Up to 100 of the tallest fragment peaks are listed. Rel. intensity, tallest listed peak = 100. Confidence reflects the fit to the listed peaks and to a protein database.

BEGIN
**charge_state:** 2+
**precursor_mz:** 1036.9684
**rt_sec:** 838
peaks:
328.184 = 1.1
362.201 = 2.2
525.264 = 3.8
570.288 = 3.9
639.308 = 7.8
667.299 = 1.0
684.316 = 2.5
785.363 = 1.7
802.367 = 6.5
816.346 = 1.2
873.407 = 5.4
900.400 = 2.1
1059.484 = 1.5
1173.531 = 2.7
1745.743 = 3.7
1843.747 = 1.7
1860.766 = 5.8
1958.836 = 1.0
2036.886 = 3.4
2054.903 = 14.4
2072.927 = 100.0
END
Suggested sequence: IVDNQNTDGGWAYNYNTK 0.99
Formula: C90H129N25O32
Monoisotopic mass: 2071.9235 Da
Mass error: -0.6 ppm
Matched intensity: 87%
Cleavages seen: 11 of 17
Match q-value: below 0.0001
Organism: Akkermansia muciniphila
Residues the ladder does not order: I1-V2, N6-D8, N16-K18
Fragment matches:
y3: 362.201
y4: 525.264
y5: 639.308
y6: 802.367
y7: 873.407
y8: 1059.484
y10: 1173.531
y14 2+: 816.346
y15: 1745.743
y16: 1860.766
b3: 328.184
b5: 570.288
b8: 900.400
y16-NH3: 1843.747
b6-NH3: 667.299
precursor: 2072.927

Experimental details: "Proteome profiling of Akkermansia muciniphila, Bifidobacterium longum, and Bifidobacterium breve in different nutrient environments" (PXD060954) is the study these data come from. Derived from Akkermansia muciniphila ATCC BAA-835. The sample was digested using trypsin. The instrument was timsTOF Pro.